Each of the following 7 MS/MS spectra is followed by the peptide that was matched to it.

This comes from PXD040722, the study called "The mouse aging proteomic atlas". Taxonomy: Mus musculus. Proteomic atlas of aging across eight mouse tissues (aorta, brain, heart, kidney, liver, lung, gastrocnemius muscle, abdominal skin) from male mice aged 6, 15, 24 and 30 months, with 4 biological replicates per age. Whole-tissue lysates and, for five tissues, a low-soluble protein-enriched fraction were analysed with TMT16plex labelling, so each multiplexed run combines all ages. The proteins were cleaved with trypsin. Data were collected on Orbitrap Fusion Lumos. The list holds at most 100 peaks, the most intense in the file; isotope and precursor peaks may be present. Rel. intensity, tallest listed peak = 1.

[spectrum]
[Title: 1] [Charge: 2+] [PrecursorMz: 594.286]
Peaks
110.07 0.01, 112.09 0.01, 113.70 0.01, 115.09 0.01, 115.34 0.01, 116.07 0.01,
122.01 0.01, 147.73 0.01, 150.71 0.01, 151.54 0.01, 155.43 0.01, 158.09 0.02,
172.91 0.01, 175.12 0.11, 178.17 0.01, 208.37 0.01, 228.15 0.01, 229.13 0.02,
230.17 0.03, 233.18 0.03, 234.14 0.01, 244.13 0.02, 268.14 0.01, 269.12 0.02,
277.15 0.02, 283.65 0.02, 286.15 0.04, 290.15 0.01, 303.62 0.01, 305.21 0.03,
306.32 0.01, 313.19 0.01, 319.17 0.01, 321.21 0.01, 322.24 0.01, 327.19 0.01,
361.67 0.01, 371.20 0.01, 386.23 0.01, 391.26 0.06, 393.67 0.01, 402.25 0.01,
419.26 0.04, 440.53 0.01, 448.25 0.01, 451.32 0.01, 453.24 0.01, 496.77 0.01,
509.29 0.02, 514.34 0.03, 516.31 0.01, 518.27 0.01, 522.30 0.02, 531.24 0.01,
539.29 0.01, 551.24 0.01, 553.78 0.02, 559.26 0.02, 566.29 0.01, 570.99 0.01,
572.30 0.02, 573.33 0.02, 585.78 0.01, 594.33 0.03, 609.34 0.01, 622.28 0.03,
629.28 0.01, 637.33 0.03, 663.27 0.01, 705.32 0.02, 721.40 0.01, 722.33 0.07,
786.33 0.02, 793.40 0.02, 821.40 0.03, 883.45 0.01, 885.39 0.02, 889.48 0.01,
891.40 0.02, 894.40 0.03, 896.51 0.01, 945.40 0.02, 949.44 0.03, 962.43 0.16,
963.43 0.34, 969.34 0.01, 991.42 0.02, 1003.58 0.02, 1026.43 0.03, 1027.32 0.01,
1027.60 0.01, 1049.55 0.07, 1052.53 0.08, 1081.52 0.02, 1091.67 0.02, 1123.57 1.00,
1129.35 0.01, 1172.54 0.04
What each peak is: 175.12 [y1]; 402.25 [y3]; 551.24 [y4]; 622.28 [y5]; 419.26 [b1]; 566.29 [b2]; 637.33 [b3]; 786.33 [b4]; 885.39 [b5]; 158.09 [y1-NH3]; 286.15 [y2-NH3]; 705.32 [y6-CH4SO]; 573.33 [b3-CH4SO]; 722.33 [b4-CH4SO]; 821.40 [b5-CH4SO]; 391.26 [a1]; 609.34 [a3]; 112.09 [immonium R-NH3]; 305.21 [intact tag]
Likeliest peptide: [+304.2071]-NM[+15.9949]AC[+45.9877]VQR (0.90)
Precursor neutral mass: 1186.557 Da

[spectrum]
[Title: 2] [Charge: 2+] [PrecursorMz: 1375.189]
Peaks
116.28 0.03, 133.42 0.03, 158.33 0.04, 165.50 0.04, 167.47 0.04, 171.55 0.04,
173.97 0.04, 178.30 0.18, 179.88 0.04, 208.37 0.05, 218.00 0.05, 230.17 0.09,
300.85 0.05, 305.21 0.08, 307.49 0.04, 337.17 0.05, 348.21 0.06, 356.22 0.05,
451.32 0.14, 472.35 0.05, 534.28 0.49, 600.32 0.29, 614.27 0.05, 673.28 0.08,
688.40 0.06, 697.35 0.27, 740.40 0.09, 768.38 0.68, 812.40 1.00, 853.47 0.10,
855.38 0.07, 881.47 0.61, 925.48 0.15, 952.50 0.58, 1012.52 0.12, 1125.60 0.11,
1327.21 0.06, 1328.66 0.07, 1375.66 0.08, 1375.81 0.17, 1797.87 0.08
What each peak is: 451.32 [y1]; 600.32 [y2]; 812.40 [y4]; 925.48 [y5]; 1012.52 [y6]; 1125.60 [y7]; 1797.87 [y14]; 534.28 [b3]; 697.35 [b4]; 768.38 [b5]; 881.47 [b6]; 952.50 [b7]; 853.47 [a6]; 305.21 [intact tag]
Likeliest peptide: [+304.2071]-GGDYALAPGSQTSDLSLPDC[+45.9877]K[+304.2071] (0.90)
Precursor neutral mass: 2748.363 Da

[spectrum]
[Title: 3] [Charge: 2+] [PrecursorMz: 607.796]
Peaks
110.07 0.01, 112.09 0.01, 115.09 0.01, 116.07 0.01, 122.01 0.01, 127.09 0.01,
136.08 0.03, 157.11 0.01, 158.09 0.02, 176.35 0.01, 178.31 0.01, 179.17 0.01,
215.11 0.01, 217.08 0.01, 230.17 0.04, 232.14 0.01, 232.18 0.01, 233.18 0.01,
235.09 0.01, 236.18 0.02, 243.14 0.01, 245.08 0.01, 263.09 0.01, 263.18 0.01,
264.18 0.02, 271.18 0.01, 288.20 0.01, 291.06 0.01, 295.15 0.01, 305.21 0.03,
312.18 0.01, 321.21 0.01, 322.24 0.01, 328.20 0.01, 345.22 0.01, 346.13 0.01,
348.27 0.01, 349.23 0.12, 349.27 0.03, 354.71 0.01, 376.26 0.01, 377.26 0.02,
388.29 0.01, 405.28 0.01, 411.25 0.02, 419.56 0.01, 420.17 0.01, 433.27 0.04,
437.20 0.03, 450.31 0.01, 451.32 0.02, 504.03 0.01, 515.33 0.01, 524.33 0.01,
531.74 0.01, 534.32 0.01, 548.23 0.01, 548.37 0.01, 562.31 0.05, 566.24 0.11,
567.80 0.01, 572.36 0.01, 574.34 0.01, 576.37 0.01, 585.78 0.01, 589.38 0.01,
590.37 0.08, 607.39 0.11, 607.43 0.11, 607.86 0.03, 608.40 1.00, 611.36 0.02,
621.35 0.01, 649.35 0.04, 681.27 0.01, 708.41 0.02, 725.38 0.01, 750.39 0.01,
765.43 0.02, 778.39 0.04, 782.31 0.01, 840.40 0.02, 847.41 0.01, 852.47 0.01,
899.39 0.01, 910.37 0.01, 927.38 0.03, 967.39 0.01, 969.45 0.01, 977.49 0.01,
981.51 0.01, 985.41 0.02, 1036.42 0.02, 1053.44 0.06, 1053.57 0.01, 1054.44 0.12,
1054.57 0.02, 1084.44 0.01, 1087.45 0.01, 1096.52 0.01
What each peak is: 288.20 [y2]; 437.20 [y3]; 566.24 [y4]; 681.27 [y5]; 782.31 [y6]; 433.27 [b1]; 534.32 [b2]; 649.35 [b3]; 778.39 [b4]; 927.38 [b5]; 157.11 [y1-H2O]; 158.09 [y1-NH3]; 271.18 [y2-NH3]; 420.17 [y3-NH3]; 548.23 [y4-H2O]; 405.28 [a1]; 621.35 [a3]; 750.39 [a4]; 899.39 [a5]; 346.13 [internal TDE]; 112.09 [immonium R-NH3]; 305.21 [intact tag]
Likeliest peptide: [+304.2071]-QTDEC[+45.9877]IR (0.90)
Precursor neutral mass: 1213.577 Da

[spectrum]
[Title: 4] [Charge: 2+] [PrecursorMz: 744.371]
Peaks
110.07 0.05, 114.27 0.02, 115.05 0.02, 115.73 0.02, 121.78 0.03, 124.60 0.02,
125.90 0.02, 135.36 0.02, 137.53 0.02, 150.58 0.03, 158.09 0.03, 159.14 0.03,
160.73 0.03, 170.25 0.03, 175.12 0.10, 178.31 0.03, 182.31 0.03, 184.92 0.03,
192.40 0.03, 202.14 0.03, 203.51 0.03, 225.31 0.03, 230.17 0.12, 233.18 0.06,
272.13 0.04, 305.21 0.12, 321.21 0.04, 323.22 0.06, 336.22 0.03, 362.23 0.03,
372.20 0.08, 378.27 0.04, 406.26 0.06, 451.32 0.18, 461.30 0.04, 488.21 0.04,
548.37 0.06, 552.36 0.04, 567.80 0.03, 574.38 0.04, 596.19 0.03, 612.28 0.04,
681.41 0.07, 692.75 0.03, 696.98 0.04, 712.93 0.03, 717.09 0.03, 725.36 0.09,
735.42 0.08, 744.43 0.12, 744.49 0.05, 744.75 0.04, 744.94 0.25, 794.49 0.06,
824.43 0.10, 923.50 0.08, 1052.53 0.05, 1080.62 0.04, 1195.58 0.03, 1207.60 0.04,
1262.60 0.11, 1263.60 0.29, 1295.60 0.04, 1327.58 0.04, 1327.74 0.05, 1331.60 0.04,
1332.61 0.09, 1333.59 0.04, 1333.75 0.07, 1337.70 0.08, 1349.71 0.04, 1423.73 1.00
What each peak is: 175.12 [y1]; 406.26 [b1]; 612.28 [b3]; 725.36 [b4]; 824.43 [b5]; 923.50 [b6]; 1052.53 [b7]; 158.09 [y1-NH3]; 272.13 [y3-NH3]; 372.20 [y4-CH4SO]; 1295.60 [b10-H2O]; 378.27 [a1]; 305.21 [intact tag]
Likeliest peptide: [+304.2071]-TGC[+45.9877]LVVEM[+15.9949]GGR (0.90)
Precursor neutral mass: 1486.727 Da

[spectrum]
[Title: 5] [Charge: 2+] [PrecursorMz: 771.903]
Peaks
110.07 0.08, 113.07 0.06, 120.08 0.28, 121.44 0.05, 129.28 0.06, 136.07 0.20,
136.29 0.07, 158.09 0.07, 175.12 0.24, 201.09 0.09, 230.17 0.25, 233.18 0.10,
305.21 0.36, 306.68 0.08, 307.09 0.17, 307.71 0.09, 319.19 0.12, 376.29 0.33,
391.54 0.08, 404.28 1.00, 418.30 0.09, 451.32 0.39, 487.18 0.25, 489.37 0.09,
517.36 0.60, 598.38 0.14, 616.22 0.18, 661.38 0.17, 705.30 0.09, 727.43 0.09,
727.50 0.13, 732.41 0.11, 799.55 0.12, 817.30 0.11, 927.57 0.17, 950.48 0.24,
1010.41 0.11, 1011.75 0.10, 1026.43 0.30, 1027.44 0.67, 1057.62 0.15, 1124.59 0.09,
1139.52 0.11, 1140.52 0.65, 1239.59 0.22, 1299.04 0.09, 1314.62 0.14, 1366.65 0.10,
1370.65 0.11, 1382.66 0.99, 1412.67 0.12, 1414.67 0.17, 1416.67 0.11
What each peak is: 175.12 [y1]; 487.18 [y3]; 616.22 [y4]; 1026.43 [y8]; 1139.52 [y9]; 404.28 [b1]; 517.36 [b2]; 727.50 [b4]; 927.57 [b6]; 158.09 [y1-NH3]; 307.09 [y2-NH3]; 376.29 [a1]; 489.37 [a2]; 136.07 [immonium Y]; 305.21 [intact tag]
Likeliest peptide: [+304.2071]-VLPLAEEYC[+45.9877]R (0.90)
Precursor neutral mass: 1541.791 Da

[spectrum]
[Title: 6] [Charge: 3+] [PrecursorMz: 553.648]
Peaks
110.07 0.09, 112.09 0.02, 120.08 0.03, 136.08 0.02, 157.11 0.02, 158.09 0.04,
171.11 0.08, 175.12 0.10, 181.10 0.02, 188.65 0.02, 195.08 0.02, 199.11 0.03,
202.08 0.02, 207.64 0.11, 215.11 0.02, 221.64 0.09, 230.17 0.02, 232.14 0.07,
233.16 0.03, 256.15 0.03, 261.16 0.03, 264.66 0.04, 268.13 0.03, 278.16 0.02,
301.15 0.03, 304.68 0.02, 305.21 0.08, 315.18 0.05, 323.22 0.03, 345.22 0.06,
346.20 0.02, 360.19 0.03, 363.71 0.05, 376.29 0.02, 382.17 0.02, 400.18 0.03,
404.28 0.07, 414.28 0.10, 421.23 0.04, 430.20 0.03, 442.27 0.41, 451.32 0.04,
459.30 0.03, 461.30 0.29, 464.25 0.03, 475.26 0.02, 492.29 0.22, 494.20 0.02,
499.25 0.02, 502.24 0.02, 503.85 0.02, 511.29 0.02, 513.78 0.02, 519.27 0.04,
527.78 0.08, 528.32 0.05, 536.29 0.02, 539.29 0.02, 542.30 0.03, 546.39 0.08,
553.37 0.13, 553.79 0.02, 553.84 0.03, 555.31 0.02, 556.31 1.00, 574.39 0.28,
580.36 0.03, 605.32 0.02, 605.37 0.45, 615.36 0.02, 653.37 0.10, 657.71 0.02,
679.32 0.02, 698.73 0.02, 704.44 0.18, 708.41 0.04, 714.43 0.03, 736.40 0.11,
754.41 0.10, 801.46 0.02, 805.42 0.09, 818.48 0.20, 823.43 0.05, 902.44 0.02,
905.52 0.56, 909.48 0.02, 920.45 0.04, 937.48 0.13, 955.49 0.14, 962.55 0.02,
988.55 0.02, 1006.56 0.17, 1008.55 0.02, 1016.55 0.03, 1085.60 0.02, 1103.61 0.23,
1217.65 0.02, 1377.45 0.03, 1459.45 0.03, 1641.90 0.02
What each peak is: 175.12 [y1]; 232.14 [y2]; 345.22 [y3]; 492.29 [y4]; 605.37 [y5]; 704.44 [y6]; 818.48 [y7]; 905.52 [y8]; 1006.56 [y9]; 1103.61 [y10]; 1217.65 [y11]; 442.27 [b1]; 221.64 [b1²⁺]; 556.31 [b2]; 653.37 [b3]; 754.41 [b4]; 421.23 [b5²⁺]; 955.49 [b6]; 527.78 [b7²⁺]; 157.11 [y1-H2O]; 158.09 [y1-NH3]; 215.11 [y2-NH3]; 475.26 [y4-NH3]; 801.46 [y7-NH3]; 988.55 [y9-H2O]; 1085.60 [y10-H2O]; 539.29 [b2-NH3]; 736.40 [b4-H2O]; 823.43 [b5-H2O]; 937.48 [b6-H2O]; 519.27 [b7-NH3²⁺]; 414.28 [a1]; 528.32 [a2]; 171.11 [internal LG]; 181.10 [internal PT-H2O]; 199.11 [internal PT]; 202.08 [internal SN]; 233.16 [internal LF-CO]; 261.16 [internal LF]; 301.15 [internal SNV]; 400.18 [internal NPTS]; 499.25 [internal PTSNV]; 110.07 [immonium H]; 112.09 [immonium R-NH3]; 120.08 [immonium F]; 305.21 [intact tag]
Likeliest peptide: (tmtpro)-HNPTSNVLFLGR (0.99)
Explained intensity: 71%
Cleavages seen: 11 of 11
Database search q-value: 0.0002
Precursor neutral mass: 1657.922 Da

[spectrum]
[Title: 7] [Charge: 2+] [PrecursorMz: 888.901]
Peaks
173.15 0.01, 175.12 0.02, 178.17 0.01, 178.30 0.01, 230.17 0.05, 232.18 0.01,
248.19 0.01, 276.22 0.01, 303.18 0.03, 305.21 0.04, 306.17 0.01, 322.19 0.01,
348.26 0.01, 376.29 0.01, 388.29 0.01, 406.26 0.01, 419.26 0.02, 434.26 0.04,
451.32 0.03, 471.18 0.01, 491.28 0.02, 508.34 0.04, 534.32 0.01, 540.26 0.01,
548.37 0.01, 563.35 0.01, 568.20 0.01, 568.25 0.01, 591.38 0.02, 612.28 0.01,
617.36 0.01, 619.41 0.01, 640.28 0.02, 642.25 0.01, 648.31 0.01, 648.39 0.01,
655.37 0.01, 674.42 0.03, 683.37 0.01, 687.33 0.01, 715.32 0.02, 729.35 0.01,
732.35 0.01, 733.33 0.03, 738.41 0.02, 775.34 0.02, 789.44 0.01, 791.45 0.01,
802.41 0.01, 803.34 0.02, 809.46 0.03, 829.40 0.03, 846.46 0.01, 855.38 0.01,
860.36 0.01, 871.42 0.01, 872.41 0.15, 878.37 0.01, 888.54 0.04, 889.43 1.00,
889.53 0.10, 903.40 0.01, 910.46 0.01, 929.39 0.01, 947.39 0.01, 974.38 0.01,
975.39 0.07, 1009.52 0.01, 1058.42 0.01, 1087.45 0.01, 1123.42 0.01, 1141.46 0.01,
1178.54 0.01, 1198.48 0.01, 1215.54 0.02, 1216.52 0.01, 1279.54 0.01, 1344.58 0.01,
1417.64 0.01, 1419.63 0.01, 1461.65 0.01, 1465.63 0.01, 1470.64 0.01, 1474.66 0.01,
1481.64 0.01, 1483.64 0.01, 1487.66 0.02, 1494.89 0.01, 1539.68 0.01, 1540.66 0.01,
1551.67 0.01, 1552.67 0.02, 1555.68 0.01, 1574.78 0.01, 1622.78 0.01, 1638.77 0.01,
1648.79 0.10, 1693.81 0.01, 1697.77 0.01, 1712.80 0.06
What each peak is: 451.32 [y1]; 508.34 [y2]; 655.37 [y3]; 802.41 [y4]; 434.26 [b1]; 491.28 [b2]; 640.28 [b3]; 803.34 [b4]; 860.36 [b5]; 975.39 [b6]; 591.38 [y3-CH4SO]; 738.41 [y4-CH4SO]; 910.46 [y6-CH4SO]; 1279.54 [y9-CH4SO]; 1058.42 [b7-CH4SO]; 406.26 [a1]; 612.28 [a3]; 775.34 [a4]; 947.39 [a6]; 305.21 [intact tag]
Likeliest peptide: [+304.2071]-EGC[+45.9877]YGDM[+15.9949]M[+15.9949]GK[+304.2071] (0.90)
Precursor neutral mass: 1775.787 Da